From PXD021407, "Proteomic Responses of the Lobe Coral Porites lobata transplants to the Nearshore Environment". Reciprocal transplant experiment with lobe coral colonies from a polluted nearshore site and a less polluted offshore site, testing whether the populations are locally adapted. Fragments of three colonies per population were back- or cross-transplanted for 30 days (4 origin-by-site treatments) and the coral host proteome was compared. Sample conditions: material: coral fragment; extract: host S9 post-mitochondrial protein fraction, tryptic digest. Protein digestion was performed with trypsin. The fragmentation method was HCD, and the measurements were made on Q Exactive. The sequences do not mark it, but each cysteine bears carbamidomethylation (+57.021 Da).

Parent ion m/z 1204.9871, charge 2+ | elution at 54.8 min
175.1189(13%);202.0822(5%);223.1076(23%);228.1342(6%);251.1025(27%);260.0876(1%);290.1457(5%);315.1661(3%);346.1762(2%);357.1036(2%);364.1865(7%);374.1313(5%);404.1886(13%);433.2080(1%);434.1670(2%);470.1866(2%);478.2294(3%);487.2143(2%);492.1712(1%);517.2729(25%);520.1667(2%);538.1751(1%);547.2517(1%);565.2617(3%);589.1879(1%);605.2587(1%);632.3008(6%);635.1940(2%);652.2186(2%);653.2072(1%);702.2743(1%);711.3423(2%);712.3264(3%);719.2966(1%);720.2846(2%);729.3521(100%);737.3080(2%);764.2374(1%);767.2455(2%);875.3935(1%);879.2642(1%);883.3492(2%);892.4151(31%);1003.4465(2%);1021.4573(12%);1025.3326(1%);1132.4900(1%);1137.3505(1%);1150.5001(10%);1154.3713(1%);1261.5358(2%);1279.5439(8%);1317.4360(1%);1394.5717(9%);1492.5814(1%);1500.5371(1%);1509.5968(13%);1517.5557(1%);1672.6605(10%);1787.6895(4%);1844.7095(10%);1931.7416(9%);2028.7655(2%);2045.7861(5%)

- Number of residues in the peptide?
  Number of residues: 20.

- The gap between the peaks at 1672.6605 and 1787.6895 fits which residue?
  Here the gap is 115.0290, a match for aspartate (D) with its residue mass of 115.0269.

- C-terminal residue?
  It is arginine (R).

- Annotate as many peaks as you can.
  175.1189 y1+ +R | 290.1457 y2+ +D | 404.1886 y3+ +N | 517.2729 y4+ +L | 632.3008 y5+ +D | 729.3521 y6+ +P | 892.4151 y7+ +Y | 1021.4573 y8+ +E | 1150.5001 y9+ +E | 1279.5439 y10+ +E | 1394.5717 y11+ +D | 1509.5968 y12+ +D | 1672.6605 y13+ +Y | 1787.6895 y14+ +D | 1844.7095 y15+ +G | 1931.7416 y16+ +S | 2045.7861 y17+ +N | 251.1025 b2+ +SY | 364.1865 b3+ +I | 478.2294 b4+ +N | 565.2617 b5+ +S | 737.3080 b7+ +GD | 1517.5557 b13+ | 711.3423 y6-H2O+ | 712.3264 y6-NH3+ | 875.3935 y7-NH3+ | 1003.4465 y8-H2O+ | 1132.4900 y9-H2O+ | 1261.5358 y10-H2O+ | 1492.5814 y12-NH3+ | 2028.7655 y17-NH3+ | 346.1762 b3-H2O+ | 547.2517 b5-H2O+ | 605.2587 b6-NH3+ | 719.2966 b7-H2O+ | 720.2846 b7-NH3+ | 883.3492 b8-NH3+ | 1500.5371 b13-NH3+ | 223.1076 a2+ | 202.0822 internal-NS | 228.1342 internal-IN | 260.0876 internal-SGD | 315.1661 internal-INS | 374.1313 internal-NSGD

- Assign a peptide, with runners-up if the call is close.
    SYINSGDYDDEEEYPDLNDR, 99%